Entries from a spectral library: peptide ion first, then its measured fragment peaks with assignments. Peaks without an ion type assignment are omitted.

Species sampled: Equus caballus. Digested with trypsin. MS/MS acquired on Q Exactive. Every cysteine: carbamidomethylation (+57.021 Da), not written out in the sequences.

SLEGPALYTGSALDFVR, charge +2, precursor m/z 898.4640
(120.081, 22) = imm. F
(136.076, 51) = imm. Y
(141.102, 18) = int. PA-CO
(155.081, 25) = int. GP
(169.097, 36) = int. PA
(173.128, 100) = a2
(175.119, 42) = y1
(201.123, 37) = b2
(226.118, 36) = int. GPA
(282.180, 17) = int. PAL
(421.255, 58) = y3
(864.455, 48) = y8
(965.502, 71) = y9
(1128.566, 88) = y10
(1241.646, 28) = y11
(1409.734, 15) = y13
(1466.754, 15) = y14
Reliability: very high, 99%